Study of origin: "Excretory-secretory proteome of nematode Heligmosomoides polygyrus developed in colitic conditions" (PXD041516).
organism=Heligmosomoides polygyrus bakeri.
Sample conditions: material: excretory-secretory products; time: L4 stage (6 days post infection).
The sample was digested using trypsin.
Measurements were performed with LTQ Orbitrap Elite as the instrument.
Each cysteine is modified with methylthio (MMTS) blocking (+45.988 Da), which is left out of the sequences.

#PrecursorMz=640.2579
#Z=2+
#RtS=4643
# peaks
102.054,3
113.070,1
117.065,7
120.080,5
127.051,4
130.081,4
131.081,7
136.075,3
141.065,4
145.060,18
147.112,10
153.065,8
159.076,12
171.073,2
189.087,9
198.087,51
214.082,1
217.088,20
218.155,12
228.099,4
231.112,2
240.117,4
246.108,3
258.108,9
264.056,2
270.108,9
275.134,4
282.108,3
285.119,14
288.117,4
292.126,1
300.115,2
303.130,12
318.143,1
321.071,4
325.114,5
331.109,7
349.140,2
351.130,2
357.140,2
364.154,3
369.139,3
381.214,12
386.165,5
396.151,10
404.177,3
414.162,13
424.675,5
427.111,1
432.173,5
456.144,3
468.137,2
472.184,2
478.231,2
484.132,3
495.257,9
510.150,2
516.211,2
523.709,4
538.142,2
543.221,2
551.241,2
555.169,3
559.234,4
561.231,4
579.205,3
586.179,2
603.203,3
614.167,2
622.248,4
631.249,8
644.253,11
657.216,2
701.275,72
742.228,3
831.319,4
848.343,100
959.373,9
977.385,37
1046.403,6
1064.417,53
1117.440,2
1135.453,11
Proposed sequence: GSASEFGCNYAK
How sure: confident, 99%
Mods: only the fixed ones | Elemental formula: C53H78N14O19S2 | Mass error: +0.3 ppm | Explained intensity: 78% | Bonds covered: 9 of 11 | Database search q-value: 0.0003 | Neutral mass: 1278.501 Da
Peak assignments:
imm. E: 102.054
a2: 117.065
imm. F: 120.080
b2-H2O: 127.051
int SA-CO: 131.081
imm. Y: 136.075
int SA-H2O: 141.065
b2: 145.060
y1: 147.112
int SA: 159.076
b3-H2O: 198.087
int SAS-H2O: 228.099
int SAS: 246.108
int ASE-H2O: 270.108
a4: 275.134
b4-H2O: 285.119
int ASE: 288.117
b4: 303.130
int GCN: 321.071
y3: 381.214
a5: 404.177
b5-H2O: 414.162
y7++: 424.675
int CNY: 427.111
b5: 432.173
int FGCN: 468.137
y4-NH3: 478.231
int GCNY: 484.132
y4: 495.257
y9-H2O++: 523.709
b6-H2O: 561.231
p-H2O++: 631.249
y5: 644.253
y6: 701.275
y7-NH3: 831.319
y7: 848.343
y8-H2O: 959.373
y8: 977.385
y9-H2O: 1046.403
y9: 1064.417
y10-H2O: 1117.440
y10: 1135.453